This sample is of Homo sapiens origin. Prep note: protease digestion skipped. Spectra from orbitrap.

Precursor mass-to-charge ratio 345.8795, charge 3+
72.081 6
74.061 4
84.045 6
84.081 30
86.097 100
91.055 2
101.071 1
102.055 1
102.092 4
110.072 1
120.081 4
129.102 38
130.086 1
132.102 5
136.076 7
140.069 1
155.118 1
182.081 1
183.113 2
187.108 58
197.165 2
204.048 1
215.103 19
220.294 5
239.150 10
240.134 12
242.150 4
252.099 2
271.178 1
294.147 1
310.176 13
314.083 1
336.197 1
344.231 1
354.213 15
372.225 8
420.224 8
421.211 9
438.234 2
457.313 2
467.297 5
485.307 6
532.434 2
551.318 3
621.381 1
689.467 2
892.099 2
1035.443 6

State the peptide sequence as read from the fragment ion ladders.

The precursor at m/z 345.8795, charge 3+, has a neutral mass of 1034.617 Da.

From the C-terminus, the y series, with water plus one proton (19.018) as its origin:
y1 182.081: +163.063 = Y
y2 310.176: +128.095 = K
y3 438.234: +128.058 = Q
y4 551.318: +113.084 = L/I
Taking the last y ion from MH+ leaves 484.31 = a gap, left open

Reading the b ions from the N-terminus, with a proton (1.007) as the start:
b 271.178: +270.171 = a gap, left open
b 372.225: +101.047 = T
b 485.307: +113.082 = L/I

Combined: [270.171]TLLQKY. These steps give only the mass of each gap. Leu and Ile weigh the same, so both are written L.

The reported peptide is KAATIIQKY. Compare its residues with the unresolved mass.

The gap of 270.171 is KAA, calculated 270.169.
Calculated mass 1034.612 Da; observed 1034.617 Da.

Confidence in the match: high
Peaks accounted for:
86.097,Imm-L/I
84.081,Imm-K-NH3
354.213,b4-H2O
310.176,y2
421.211,y3-NH3
420.224,y3-H2O
372.225,b4
136.076,Imm-Y
485.307,b5
84.045,Imm-Q-NH3
467.297,b5-H2O
242.150,internal IQ
74.061,Imm-T
551.318,y4
438.234,y3
457.313,a5
183.113,b2-NH3
182.081,y1
271.178,b3
344.231,a4
101.071,Imm-Q